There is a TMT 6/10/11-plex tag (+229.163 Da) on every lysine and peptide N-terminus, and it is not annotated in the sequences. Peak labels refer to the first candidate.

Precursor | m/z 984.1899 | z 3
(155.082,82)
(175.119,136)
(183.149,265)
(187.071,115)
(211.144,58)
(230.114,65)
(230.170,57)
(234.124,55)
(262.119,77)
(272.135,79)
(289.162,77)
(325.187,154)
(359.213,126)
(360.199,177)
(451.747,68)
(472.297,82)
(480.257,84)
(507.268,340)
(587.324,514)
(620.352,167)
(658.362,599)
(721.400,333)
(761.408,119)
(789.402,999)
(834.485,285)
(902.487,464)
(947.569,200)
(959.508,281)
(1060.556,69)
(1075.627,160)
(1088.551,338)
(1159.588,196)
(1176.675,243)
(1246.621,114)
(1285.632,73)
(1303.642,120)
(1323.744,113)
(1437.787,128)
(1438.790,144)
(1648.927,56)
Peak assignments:
| m/z | ion |
|---|---|
| 175.119 | y(1) |
| 289.162 | y(2) |
| 360.199 | y(3) |
| 507.268 | y(4) |
| 620.352 | y(5) |
| 721.400 | y(6) |
| 834.485 | y(7) |
| 947.569 | y(8) |
| 1075.627 | y(9) |
| 1176.675 | y(10) |
| 1323.744 | y(11) |
| 1437.787 | y(12) |
| 359.213 | b(1) |
| 472.297 | b(2) |
| 587.324 | b(3) |
| 658.362 | b(4) |
| 789.402 | b(5) |
| 902.487 | b(6) |
| 959.508 | b(7) |
| 1088.551 | b(8) |
| 1159.588 | b(9) |
| 1246.621 | b(10) |
| 1303.642 | b(11) |
| 272.135 | y(2)-17 |
| 1285.632 | b(11)-18 |
| 761.408 | a(5) |
| 1060.556 | a(8) |
| 155.082 | internal GP |
| 183.149 | internal PI-28 |
| 187.071 | internal DA |
| 211.144 | internal PI |
| 230.114 | internal TQ |
| 234.124 | internal NF-28 |
| 262.119 | internal NF |
| 325.187 | internal PIN |
| 230.170 | tag ion |
| 1438.790 | y(12) isotope |
Sequence: ELDAMLGEASGPINFTQLLTLFANR
Match probability: 99%
Chemical formula: C129[13C]4H213N32[15N]O40S
Precursor mass error: +0.2 ppm
Bond coverage: 23 of 24
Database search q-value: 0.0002

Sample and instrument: Sample species: Drosophila melanogaster. Sample details: run type: fraction series; strain: w1118; material: thorax (skeletal muscle), male; mixed conditions: age 1 week and 8 weeks; fraction: 13. Enzyme: trypsin. Data were collected with HCD fragmentation on Orbitrap Fusion.